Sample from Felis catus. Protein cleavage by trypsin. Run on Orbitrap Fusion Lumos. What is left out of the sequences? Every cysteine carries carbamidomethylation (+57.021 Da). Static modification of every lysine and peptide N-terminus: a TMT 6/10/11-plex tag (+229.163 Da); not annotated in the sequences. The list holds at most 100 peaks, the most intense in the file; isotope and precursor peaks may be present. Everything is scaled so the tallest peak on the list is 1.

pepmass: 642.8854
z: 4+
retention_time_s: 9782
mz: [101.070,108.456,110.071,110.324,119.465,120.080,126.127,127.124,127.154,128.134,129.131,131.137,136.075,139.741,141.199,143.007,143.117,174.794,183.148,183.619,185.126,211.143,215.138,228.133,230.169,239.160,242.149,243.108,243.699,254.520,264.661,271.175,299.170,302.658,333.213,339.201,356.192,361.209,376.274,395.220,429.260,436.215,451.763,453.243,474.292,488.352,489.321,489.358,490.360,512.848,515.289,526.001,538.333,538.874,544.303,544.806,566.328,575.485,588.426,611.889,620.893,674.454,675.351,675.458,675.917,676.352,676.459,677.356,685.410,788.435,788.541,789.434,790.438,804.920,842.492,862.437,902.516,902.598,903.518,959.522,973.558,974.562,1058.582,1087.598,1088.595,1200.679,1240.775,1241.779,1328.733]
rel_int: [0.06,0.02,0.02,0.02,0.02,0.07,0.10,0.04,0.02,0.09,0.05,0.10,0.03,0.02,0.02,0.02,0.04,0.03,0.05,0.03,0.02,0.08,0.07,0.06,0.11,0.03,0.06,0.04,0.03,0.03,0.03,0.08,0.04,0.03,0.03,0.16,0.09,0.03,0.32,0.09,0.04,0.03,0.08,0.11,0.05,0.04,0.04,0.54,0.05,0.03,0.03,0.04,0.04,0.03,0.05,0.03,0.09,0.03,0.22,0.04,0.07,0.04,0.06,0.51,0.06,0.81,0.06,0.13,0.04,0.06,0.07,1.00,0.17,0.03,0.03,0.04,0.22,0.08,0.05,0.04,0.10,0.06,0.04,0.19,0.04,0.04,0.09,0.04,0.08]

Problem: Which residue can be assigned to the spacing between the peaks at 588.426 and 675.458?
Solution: Delta = 87.032; match: serine (S) (residue mass 87.032).

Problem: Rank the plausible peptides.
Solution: MISDLIAGGIQPLQNLSVLK
Probability: 0.99

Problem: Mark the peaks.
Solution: imm(Q) at 101.070, reporter at 126.127, reporter at 127.124, reporter at 128.134, reporter at 129.131, reporter at 131.137, internal PL-CO at 183.148, internal IA at 185.126, internal PL at 211.143, internal NL at 228.133, intact tag at 230.169, internal IQ at 242.149, internal QN at 243.108, internal GIQ at 299.170, a1+ at 333.213, internal IQP at 339.201, internal LQN at 356.192, b1+ at 361.209, y1+ at 376.274, internal PLQN at 453.243, b2+ at 474.292, y2+ at 489.358, y2+ isotope at 490.360, internal PLQNL at 566.328, y3+ at 588.426, y9-H2O++ at 611.889, y9++ at 620.893, y4+ at 675.458, y10-H2O++ at 675.917, b4+ at 676.352, y4+ isotope at 676.459, b4+ isotope at 677.356, y5+ at 788.541, b5+ at 789.434, b5+ isotope at 790.438, b6+ at 902.516, b6+ isotope at 903.518, b7+ at 973.558, b7+ isotope at 974.562, b9+ at 1087.598, b9+ isotope at 1088.595, b10+ at 1200.679, y9+ at 1240.775, y9+ isotope at 1241.779, b11+ at 1328.733